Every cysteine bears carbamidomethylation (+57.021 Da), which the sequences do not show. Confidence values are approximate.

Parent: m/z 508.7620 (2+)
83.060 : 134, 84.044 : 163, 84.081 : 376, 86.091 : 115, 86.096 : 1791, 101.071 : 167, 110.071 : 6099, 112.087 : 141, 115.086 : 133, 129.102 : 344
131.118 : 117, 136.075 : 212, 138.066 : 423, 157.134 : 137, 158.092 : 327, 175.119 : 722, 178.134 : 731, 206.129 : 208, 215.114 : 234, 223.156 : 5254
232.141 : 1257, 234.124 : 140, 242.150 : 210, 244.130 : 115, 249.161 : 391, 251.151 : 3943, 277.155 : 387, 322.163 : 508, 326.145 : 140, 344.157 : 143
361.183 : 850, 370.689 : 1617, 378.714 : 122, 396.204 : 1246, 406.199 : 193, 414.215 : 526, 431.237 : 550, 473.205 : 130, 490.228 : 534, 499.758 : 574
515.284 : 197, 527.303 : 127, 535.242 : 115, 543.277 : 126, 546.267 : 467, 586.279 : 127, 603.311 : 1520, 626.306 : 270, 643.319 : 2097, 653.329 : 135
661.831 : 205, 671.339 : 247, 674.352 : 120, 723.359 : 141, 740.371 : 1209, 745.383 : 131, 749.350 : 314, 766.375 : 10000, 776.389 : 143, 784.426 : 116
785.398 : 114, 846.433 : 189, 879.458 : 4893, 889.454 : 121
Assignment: HLYIEEGR (high, 99%)
PTMs: none
Elemental formula: C45H69N13O14
Monoisotopic mass: 1015.5087 Da
Share of listed intensity explained: 77%
Bond coverage: 7 of 7
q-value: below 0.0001
Protein match: protein-serine/threonine phosphatase (PP2CHN, S8F9U5)
Protein's organism: Toxoplasma gondii
Measured neutral mass: 1015.509 Da
Residues whose order the peaks leave open: none
Fragment assignments:
| m/z | ion |
|---|---|
| 175.119 | y1 +R |
| 232.141 | y2 +G |
| 361.183 | y3 +E |
| 490.228 | y4 +E |
| 603.311 | y5 +I |
| 766.375 | y6 +Y |
| 879.458 | y7 +L |
| 251.151 | b2 +HL |
| 414.215 | b3 +Y |
| 527.303 | b4 +I |
| 158.092 | y1-NH3 |
| 215.114 | y2-NH3 |
| 344.157 | y3-NH3 |
| 473.205 | y4-NH3 |
| 586.279 | y5-NH3 |
| 749.350 | y6-NH3 |
| 396.204 | b3-H2O |
| 223.156 | a2 |
| 499.758 | parent-H2O++ |
| 249.161 | internal-LY-CO |
| 277.155 | internal-LY |
| 406.199 | internal-YIE |
| 535.242 | internal-YIEE |
| 84.044 | imm(E-H2O) |
| 86.096 | imm(L/I) |
| 110.071 | imm(H) |
| 112.087 | imm(R-NH3) |
| 136.075 | imm(Y) |

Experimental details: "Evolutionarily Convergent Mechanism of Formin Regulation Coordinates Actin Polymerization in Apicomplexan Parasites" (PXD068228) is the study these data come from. Species of origin: Toxoplasma gondii ME49. Recorded for this sample: strain: ME49; extract: in-gel tryptic digest. The peptides come from proteins digested with trypsin. Analysis was carried out on Orbitrap Eclipse.